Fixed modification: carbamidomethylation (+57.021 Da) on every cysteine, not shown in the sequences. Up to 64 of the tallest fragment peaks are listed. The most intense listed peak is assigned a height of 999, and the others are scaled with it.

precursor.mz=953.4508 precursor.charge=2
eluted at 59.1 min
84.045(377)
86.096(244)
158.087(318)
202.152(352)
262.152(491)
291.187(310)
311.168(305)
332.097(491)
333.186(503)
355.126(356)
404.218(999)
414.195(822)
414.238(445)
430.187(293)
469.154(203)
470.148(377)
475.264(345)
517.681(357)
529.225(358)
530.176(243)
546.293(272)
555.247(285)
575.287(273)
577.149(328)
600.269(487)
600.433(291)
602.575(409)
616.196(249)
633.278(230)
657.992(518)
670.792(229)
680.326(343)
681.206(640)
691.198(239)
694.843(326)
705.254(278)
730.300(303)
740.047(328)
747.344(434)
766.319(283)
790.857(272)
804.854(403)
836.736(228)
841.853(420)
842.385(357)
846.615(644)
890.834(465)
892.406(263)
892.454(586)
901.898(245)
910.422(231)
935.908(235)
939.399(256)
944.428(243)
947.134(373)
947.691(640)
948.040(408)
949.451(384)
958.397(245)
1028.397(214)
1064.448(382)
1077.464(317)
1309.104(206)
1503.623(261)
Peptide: DLANDAELDGCSVAAAASR 90%
Modifications: only the fixed ones
Molecular formula: C75H124N24O32S
Explained intensity: 28%
Cleavages seen: 10 of 18
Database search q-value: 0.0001
From protein: DsbA family protein (dsbG, I3R405)
Position in protein: 173-191
Peak annotations: imm. E-H2O at 84.045 | imm. L/I at 86.096 | y2+ at 262.152 | y3+ at 333.186 | y4+ at 404.218 | b4+ at 414.195 | y5+ at 475.264 | b5+ at 529.225 | y6+ at 546.293 | b6+ at 600.269 | y14-H2O++ at 680.326 | b8+ at 842.385 | b9-H2O+ at 939.399 | precursor-H2O++ at 944.428 | y10+ at 949.451

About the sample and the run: Taxonomy: Haloferax mediterranei ATCC 33500. The proteins were cleaved with trypsin. The fragmentation method was CID.